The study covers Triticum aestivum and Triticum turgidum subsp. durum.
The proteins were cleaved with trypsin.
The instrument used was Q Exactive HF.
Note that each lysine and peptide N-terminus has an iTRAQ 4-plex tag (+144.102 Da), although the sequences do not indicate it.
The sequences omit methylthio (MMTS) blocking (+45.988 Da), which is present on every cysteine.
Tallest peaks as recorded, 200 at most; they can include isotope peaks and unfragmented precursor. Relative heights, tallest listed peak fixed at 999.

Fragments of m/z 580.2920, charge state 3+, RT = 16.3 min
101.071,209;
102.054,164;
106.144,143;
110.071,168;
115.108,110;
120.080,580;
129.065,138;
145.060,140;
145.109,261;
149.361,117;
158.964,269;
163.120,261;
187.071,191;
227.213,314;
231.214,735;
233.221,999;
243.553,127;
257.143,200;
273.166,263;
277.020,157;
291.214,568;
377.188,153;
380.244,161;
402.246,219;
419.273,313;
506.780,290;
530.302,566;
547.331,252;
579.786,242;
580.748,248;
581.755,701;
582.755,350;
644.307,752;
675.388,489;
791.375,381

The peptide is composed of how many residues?
Residues: 14.

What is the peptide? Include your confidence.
{"QQGEGFSGEGAQQK": 0.99}

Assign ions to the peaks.
644.31  b5
120.08  immonium F
291.21  y1
530.30  y3-NH3
675.39  y5
791.38  b6
419.27  y2
273.17  b1
145.11  intact tag
547.33  y3
402.25  y2-NH3
101.07  immonium Q
187.07  GE internal
102.05  immonium E
145.06  SG internal
129.07  GA internal
115.11  tag reporter

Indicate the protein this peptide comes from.
Bifunctional inhibitor/plant lipid transfer protein/seed storage helical domain-containing protein (TRITD_1Bv1G177800, A0A9R0R1F8, Triticum turgidum), residues 179 to 192 (shared; other genes: 3).

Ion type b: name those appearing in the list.
b1, b5 and b6.

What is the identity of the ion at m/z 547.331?
Identity of m/z 547.331: y3 - the last 3 residues (QQK), charge 1+.